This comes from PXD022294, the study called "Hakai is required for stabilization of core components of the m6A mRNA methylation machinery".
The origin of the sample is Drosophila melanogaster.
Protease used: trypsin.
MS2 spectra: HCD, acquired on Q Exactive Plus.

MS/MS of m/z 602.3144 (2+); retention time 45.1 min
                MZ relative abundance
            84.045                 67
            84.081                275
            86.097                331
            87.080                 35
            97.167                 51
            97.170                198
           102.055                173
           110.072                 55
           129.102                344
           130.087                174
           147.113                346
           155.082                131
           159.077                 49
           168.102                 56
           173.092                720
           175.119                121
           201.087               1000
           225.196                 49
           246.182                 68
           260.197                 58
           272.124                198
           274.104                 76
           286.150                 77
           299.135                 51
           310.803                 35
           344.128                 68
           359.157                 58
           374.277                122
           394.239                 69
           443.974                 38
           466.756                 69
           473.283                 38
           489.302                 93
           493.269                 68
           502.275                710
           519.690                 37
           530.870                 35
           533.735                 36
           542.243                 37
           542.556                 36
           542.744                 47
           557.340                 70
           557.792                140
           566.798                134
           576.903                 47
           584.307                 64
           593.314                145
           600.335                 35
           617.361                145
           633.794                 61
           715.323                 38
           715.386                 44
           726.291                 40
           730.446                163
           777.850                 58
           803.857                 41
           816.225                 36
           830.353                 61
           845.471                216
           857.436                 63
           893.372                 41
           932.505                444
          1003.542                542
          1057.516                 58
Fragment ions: 147.113 [y1 +K], 246.182 [y2 +V], 374.277 [y3 +K], 489.302 [y4 +D], 617.361 [y5 +Q], 730.446 [y6 +L], 845.471 [y7 +D], 932.505 [y8 +S], 466.756 [y8(2+)], 1003.542 [y9 +A], 502.275 [y9(2+)], 566.798 [y10(2+) +E], 201.087 [b2 +AE], 272.124 [b3 +A], 359.157 [b4 +S], 715.323 [b7 +DLQ], 830.353 [b8 +D], 1057.516 [b10 +KV], 129.102 [y1-H2O], 130.087 [y1-NH3], 600.335 [y5-NH3], 493.269 [y9-H2O(2+)], 557.792 [y10-H2O(2+)], 173.092 [a2], 593.314 [precursor-H2O(2+)], 159.077 [internal AS], 274.104 [internal ASD], 84.045 [imm(E-H2O)], 84.081 [imm(K-NH3)], 86.097 [imm(L/I)], 102.055 [imm(E)]
Candidate sequences:
1. AEASDLQDKVK, 99%
Modifications: none
Monoisotopic mass: 1202.6143 Da
Explained intensity: 79%
Bonds covered: 10 of 10
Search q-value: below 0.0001
Order taken from the database: none